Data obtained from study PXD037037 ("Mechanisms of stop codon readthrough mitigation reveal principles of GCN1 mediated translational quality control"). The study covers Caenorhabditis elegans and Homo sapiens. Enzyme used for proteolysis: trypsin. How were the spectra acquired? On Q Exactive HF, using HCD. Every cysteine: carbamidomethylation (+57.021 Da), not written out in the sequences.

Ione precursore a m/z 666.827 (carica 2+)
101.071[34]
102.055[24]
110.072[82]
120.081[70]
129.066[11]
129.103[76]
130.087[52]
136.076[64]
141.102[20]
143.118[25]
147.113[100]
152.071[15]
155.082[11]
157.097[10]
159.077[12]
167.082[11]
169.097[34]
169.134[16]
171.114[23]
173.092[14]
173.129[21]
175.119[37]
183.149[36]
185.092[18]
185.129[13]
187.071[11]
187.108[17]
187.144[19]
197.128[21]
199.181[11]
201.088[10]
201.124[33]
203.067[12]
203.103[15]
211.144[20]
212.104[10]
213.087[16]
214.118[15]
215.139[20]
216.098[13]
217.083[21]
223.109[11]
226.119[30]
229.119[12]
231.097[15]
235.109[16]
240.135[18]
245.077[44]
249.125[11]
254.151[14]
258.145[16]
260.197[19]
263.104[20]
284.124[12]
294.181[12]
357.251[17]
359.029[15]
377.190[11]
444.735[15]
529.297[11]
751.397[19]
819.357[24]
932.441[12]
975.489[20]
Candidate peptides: {"DELSHFESQLK": "secure, 99%"}
PTMs: none; Calculated monoisotopic mass: 1331.6357 Da; Matched intensity: 39%; Backbone bonds with an ion: 6 of 10; Source protein: Alpha-2-macroglobulin RAP C-terminal domain-containing protein (5N226, G5EF26)
Peak annotations: imm Q (101.071), imm E (102.055), imm H (110.072), imm F (120.081), y1-H2O (129.103), y1-NH3 (130.087), y1 (147.113), a2 (217.083), b2 (245.077), y2 (260.197), y7^2 (444.735), y6 (751.397), y8 (975.489)